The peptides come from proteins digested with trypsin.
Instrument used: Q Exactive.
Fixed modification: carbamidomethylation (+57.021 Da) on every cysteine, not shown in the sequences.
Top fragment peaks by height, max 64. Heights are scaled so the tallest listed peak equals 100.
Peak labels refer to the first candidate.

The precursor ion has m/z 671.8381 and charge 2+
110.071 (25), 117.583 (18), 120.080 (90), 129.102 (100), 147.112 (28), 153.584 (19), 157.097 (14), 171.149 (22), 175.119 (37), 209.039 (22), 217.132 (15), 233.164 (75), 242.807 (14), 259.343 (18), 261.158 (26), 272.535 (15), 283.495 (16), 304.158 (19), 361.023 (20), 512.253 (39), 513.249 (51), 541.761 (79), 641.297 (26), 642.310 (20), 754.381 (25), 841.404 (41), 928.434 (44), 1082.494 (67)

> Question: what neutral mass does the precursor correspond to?
Taking the proton mass 1.00728 off the m/z and then multiplying by 2 gives 1341.662 Da.

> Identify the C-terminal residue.
The residue is arginine (R).

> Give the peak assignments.
| m/z | ion |
|---|---|
| 175.119 | y1 |
| 304.158 | y2 |
| 512.253 | y4 |
| 641.297 | y5 |
| 754.381 | y6 |
| 841.404 | y7 |
| 928.434 | y8 |
| 513.249 | y9 2+ |
| 1082.494 | y10 |
| 541.761 | y10 2+ |
| 261.158 | b2 |
| 233.164 | a2 |
| 110.071 | immonium H |
| 120.080 | immonium F |

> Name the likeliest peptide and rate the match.
LFGPSSLEHAER (99%)

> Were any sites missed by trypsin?
None present.

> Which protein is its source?
Putative Proline iminopeptidase (NITMOv2_3217, A0A0K2GFI6), residues 125 to 136.

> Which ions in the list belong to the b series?
b2.

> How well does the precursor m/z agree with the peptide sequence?
A theoretical m/z of 671.8411 puts the error at -4.5 ppm.